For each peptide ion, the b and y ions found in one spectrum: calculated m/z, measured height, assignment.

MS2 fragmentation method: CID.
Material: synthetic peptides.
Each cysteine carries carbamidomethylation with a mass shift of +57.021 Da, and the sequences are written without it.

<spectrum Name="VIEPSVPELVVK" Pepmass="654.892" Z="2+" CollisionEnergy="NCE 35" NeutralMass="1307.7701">
<mz>213.160 246.181 342.202 484.295 526.287 548.816 587.376 605.358 625.356 684.429 783.497 870.529 967.582 1063.603 1096.625 1162.672</mz>
<abundance>11 3 22 35 3 22 2 4 11 55 4 3 100 5 24 2</abundance>
<ann>"b2" "y2" "b3" "y9++" "b5" "y10++" "y5" "y11++" "b6" "y6" "y7" "y8" "y9" "b10" "y10" "b11"</ann>
</spectrum>

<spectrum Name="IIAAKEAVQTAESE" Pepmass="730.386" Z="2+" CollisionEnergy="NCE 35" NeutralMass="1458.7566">
<mz>227.175 235.092 298.213 364.135 369.250 398.750 435.172 497.345 513.303 536.220 546.264 548.822 581.783 613.343 617.302 626.387 656.859 664.278 673.844 697.424 763.347 796.493 834.384 924.551 963.427 1025.599 1091.521 1096.636 1162.559 1225.679 1233.596 1312.711</mz>
<abundance>3 12 4 9 4 1 8 4 5 31 1 11 7 37 28 5 50 84 3 35 24 100 4 55 5 28 5 33 8 38 11 1</abundance>
<ann>"b2" "y2" "b3" "y3" "b4" "b8++" "y4" "b5" "b10++" "y5" "y10++" "b11++" "y11++" "b12++" "y12++" "b6" "b13++" "y6" "y13++" "b7" "y7" "b8" "y8" "b9" "y9" "b10" "y10" "b11" "y11" "b12" "y12" "b13"</ann>
</spectrum>

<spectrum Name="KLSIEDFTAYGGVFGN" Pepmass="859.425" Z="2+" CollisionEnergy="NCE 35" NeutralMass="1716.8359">
<mz>337.151 436.219 442.302 493.241 550.262 571.345 613.309 641.819 686.372 691.354 713.325 764.888 784.362 793.398 833.440 885.410 934.488 1005.525 1032.479 1147.505 1168.589 1225.610 1276.548 1282.631 1381.700 1389.632 1476.664 1528.768 1585.790</mz>
<abundance>33 4 5 5 36 11 1 8 16 33 65 24 49 25 36 23 41 83 13 9 100 18 8 16 95 3 6 7 1</abundance>
<ann>"y3" "y4" "b4" "y5" "y6" "b5" "b11++" "b12++" "b6" "b13++" "y7" "b14++" "y8" "b15++" "b7" "y9" "b8" "b9" "y10" "y11" "b10" "b11" "y12" "b12" "b13" "y13" "y14" "b14" "b15"</ann>
</spectrum>

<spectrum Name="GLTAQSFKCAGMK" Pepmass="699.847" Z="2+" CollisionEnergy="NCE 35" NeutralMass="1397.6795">
<mz>272.160 278.153 335.175 343.198 406.212 417.229 421.207 464.723 471.256 497.245 528.752 532.763 558.288 561.274 564.270 566.242 614.794 626.794 671.336 694.337 705.357 833.452 841.406 928.438 993.482 1056.496 1064.519 1121.541 1127.534 1228.581 1252.581</mz>
<abundance>10 3 13 8 14 3 3 4 7 4 12 4 13 6 55 42 100 8 22 10 6 5 39 98 7 37 15 14 22 8 29</abundance>
<ann>"b3" "y2" "y3" "b4" "y4" "b8++" "y7++" "y8++" "b5" "b9++" "y9++" "b10++" "b6" "b11++" "y10++" "y5" "y11++" "b12++" "y12++" "y6" "b7" "b8" "y7" "y8" "b9" "y9" "b10" "b11" "y10" "y11" "b12"</ann>
</spectrum>

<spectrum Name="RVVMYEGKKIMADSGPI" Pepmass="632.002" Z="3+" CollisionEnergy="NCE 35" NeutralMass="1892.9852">
<mz>229.155 286.176 355.245 373.208 482.258 486.286 488.235 530.297 546.305 559.272 602.847 623.329 649.349 668.367 690.313 703.886 704.861 761.399 778.392 803.397 804.915 819.915 833.426 835.413 881.953 931.492 963.508</mz>
<abundance>16 3 3 4 1 5 3 2 6 17 12 5 5 14 3 13 4 41 13 2 11 3 100 4 2 2 3</abundance>
<ann>"y2" "y3" "b3" "y4" "b8++" "b4" "y5" "y10++" "b9++" "y6" "b10++" "y12++" "b5" "b11++" "y7" "b12++" "y13++" "b13++" "b6" "y8" "b14++" "y15++" "b15++" "b7" "b16++" "y9" "b8"</ann>
</spectrum>